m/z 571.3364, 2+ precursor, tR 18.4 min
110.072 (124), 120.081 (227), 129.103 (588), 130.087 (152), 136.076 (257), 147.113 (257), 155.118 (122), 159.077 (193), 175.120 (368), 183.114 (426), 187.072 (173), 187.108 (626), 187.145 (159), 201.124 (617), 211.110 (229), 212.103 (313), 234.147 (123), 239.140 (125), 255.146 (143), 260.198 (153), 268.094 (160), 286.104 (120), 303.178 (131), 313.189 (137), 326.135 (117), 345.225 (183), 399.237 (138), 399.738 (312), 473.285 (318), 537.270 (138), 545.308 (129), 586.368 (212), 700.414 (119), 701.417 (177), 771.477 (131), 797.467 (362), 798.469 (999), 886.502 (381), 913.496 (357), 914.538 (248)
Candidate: [+26.0157]-TKDLIIEQR
Probability: 0.30
Observed mass: 1140.658 Da
Identified fragments:
886.502,y7+
175.120,y1+
303.178,y2+
771.477,y6+
545.308,y4+
239.140,b2-NH3+

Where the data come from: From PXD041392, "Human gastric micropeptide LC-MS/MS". The sample derives from Homo sapiens. The protease used was trypsin. The peptide ions were fragmented by HCD; the mass spectrometer was Orbitrap Fusion Lumos.